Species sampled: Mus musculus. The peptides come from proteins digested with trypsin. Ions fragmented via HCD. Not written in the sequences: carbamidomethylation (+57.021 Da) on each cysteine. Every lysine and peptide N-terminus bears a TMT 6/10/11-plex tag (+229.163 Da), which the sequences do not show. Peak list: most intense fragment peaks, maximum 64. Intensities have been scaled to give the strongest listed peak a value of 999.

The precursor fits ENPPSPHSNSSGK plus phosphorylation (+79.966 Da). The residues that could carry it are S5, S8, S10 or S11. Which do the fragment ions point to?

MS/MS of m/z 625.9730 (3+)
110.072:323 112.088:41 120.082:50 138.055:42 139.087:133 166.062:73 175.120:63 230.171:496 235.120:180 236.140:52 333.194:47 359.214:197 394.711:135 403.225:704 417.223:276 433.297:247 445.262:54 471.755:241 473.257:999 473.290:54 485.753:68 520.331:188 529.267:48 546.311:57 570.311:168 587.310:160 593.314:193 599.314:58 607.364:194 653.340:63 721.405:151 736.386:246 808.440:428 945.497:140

The modified residue is S5: ENPPS(+79.97)PHSNSSGK. For y6 at 808.440 and y7 at 945.497, S5 gives a match and placement on S8 gives none. S5 accounts for y4 at 607.364, y5 at 721.405 and y6 at 808.440, which S10 cannot do. The assignment to S5 agrees with y3 at 520.331, y4 at 607.364 and y6 at 808.440, while the assignment to S11 does not.

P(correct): 99%
Marked peaks: 433.297 y2 +GK | 520.331 y3 +S | 607.364 y4 +S | 721.405 y5 +N | 808.440 y6 +S | 945.497 y7 +H | 359.214 b1 +E | 473.257 b2 +N | 570.311 b3 +P | 653.340 y11-H3PO4^2 | 736.386 b5-H3PO4 | 485.753 b7-H3PO4^2 | 529.267 b8-H3PO4^2 | 445.262 a2 | 593.314 prec-H3PO4^3 | 235.120 internal PH | 110.072 imm(H) | 230.171 tag ion